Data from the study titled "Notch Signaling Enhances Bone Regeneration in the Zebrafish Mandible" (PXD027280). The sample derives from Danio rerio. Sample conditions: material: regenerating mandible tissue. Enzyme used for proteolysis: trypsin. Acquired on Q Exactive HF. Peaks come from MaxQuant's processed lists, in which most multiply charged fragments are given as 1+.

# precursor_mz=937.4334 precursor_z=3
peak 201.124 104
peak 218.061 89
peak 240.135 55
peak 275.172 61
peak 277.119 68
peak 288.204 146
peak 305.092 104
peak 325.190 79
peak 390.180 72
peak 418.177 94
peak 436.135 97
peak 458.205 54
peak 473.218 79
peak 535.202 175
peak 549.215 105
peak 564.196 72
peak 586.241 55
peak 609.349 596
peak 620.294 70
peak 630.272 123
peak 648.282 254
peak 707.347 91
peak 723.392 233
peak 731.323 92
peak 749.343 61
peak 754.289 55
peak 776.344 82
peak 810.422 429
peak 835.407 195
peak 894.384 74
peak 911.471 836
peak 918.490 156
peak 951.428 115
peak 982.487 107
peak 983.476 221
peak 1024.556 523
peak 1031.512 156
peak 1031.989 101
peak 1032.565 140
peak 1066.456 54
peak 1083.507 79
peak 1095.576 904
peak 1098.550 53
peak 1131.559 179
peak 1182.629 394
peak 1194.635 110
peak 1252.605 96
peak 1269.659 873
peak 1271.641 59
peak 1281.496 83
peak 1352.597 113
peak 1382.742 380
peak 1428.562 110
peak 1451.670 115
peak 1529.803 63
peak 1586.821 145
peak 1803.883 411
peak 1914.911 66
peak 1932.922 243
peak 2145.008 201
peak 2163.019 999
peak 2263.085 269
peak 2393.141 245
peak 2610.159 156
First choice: LSGC(+57.02)MVTEEGC(+57.02)GFLSSALTSNPSHLR - very high, 99%
Elemental formula: C116H188N34O41S3; Precursor error: -1.8 ppm; Bond coverage: 18 of 25; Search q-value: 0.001; Measured neutral mass: 2809.278 Da; Order not fixed by the main ion series: L1-S2, G3-C4, G10-C11, S16-A17, P22-H24, L25-R26
Peak labels: 288.204: y2; 609.349: y5; 723.392: y6; 810.422: y7; 911.471: y8; 1024.556: y9; 1182.629: y11; 1269.659: y12; 1382.742: y13; 1529.803: y14; 1586.821: y15; 1803.883: y17; 1932.922: y18; 2163.019: y20; 1131.559: y21^2; 2393.141: y22; 2610.159: y24; 201.124: b2; 418.177: b4; 549.215: b5; 648.282: b6; 749.343: b7; 1281.496: b12; 1428.562: b13; 1914.911: y18-18; 2145.008: y20-18; 240.135: b3-18; 630.272: b6-18; 731.323: b7-18; 390.180: a4; 620.294: a6; 218.061: internal-GC(+57.02); 305.092: internal-SGC(+57.02); 436.135: internal-SGC(+57.02)M